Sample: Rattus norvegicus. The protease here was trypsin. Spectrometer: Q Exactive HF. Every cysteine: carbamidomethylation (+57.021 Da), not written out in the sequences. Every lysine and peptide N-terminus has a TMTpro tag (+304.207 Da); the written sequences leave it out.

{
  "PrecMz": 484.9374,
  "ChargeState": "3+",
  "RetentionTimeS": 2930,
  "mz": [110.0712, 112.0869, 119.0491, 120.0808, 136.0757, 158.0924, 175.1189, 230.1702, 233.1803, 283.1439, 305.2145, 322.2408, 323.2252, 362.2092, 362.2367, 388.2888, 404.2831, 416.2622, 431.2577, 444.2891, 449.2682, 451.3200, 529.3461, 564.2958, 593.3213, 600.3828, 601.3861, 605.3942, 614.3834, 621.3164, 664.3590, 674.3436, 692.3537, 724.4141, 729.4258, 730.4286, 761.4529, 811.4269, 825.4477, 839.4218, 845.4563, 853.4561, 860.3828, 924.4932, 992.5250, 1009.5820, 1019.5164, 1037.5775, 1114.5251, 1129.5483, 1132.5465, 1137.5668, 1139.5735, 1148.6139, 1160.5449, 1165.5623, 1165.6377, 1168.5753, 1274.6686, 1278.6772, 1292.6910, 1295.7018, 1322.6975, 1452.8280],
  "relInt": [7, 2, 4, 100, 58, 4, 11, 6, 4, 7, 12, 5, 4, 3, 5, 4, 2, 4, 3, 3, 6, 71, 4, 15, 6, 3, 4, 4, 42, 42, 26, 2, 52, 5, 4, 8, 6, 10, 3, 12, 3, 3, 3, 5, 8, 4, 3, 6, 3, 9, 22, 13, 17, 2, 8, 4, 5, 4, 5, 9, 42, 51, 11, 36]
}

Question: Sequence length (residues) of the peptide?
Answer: Peptide length = 8 residues.

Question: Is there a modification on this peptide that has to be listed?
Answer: Yes, this peptide has deamidation on N3.

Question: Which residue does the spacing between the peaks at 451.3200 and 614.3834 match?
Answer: Measured gap 163.0634 versus residue mass 163.0633: a match to tyrosine (Y).

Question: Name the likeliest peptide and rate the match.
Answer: GSN(deam)GAFYK
Conf.: 0.99

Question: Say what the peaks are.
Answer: imm. F 120.08, y1+ 451.32, imm. Y 136.08, b5+ 692.35, b4+ 621.32, y2+ 614.38, a5+ 664.36, b3+ 564.30, b6+ 839.42, intact tag 305.21, a6+ 811.43, a4+ 593.32, b2+ 449.27, y3+ 761.45, b1+ 362.24, b2-H2O+ 431.26, b5-H2O+ 674.34

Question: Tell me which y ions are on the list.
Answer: y1, y2 and y3.

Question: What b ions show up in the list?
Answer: b1, b2, b3, b4, b5 and b6.